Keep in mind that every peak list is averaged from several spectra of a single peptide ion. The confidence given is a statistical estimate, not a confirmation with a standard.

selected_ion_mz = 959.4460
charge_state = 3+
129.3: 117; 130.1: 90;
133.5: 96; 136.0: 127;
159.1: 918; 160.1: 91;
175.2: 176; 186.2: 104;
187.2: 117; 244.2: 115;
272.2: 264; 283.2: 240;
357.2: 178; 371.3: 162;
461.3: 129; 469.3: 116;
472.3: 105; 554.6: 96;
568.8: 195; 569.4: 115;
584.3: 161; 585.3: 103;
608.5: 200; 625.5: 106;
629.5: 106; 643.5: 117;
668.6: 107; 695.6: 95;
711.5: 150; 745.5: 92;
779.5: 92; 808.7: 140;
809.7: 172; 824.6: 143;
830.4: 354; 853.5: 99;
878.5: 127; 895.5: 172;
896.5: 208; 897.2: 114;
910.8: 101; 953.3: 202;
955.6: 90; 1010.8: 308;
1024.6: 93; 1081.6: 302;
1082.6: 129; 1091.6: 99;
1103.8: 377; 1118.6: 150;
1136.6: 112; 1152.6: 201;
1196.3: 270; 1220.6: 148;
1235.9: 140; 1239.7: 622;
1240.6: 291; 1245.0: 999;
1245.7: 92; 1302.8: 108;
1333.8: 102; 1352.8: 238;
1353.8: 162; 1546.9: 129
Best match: DSWPGQWDISSAGHISAGESSLFSAQR
Conf.: 0.99
Other contenders: -
PTMs: none
Molecular formula: C125H182N36O43
Bond coverage: 18 of 26
Fragment assignments:
mz,ion
159.1,W immonium
175.2,y1
357.2,y3-NH3
371.3,b3-H2O
461.3,y4
608.5,y5
745.5,y14^2
809.7,y16^2
830.4,y24^3
878.5,y8-NH3
895.5,y8
896.5,y18^2
953.3,y19^2
1010.8,y20^2
1024.6,y9
1081.6,y10
1082.6,y10+i
1103.8,y21^2
1152.6,y11
1196.3,y23^2
1239.7,y12
1240.6,y12+i
1245.0,y24^2
1352.8,y13
1353.8,y13+i
1546.9,y15

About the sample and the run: The sample derives from Zea mays. Which fragmentation method? HCD. Low-resolution MS/MS; allow 0.5 m/z on fragment masses.